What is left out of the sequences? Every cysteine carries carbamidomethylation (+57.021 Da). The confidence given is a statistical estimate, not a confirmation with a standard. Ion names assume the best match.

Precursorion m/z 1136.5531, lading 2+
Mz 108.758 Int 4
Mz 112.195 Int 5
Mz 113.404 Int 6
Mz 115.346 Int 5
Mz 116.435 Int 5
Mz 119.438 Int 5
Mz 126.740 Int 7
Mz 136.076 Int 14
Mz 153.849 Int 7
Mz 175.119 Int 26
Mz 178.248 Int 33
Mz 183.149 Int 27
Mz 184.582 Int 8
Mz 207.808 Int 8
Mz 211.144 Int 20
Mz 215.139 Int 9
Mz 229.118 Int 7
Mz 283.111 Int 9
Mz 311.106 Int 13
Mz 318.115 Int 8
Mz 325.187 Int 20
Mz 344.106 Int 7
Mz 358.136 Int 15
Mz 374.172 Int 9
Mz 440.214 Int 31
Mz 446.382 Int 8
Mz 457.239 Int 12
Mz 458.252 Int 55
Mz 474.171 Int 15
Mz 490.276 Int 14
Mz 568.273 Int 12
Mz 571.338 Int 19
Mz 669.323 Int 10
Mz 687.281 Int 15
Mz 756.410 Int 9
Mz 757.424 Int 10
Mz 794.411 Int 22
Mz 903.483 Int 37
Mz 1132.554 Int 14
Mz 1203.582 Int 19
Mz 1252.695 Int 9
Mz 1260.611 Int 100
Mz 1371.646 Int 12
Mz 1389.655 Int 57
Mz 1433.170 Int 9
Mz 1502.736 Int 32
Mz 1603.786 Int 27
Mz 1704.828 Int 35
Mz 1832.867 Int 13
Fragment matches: 175.119 y1 +R; 458.252 y3 +PW; 571.338 y4 +L; 756.410 y6 +GQ; 903.483 y7 +F; 1132.554 y9 +ND; 1203.582 y10 +A; 1260.611 y11 +G; 1389.655 y12 +E; 1502.736 y13 +L; 1603.786 y14 +T; 1704.828 y15 +T; 211.144 b2 +PI; 325.187 b3 +N; 440.214 b4 +D; 568.273 b5 +Q; 669.323 b6 +T; 1371.646 y12-18; 183.149 a2; 215.139 internal-TL; 358.136 internal-NDQ
Ranking: {"PINDQTTLEGANDFGQLPWR": "firm"}
Modified residues: none
Formula: C100H150N28O33
Precursor error: -0.2 ppm
Share of listed intensity explained: 67%
Cleavages seen: 15 of 19
Order taken from the database: P1-I2, N12-D13, G15-Q16, P18-W19

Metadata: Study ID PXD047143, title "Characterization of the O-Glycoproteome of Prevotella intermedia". The material is from Prevotella intermedia ATCC 25611 = DSM 20706. Experimental condition: strain: ATCC 25611. The sample was digested using trypsin. Instrument: Orbitrap Fusion Lumos.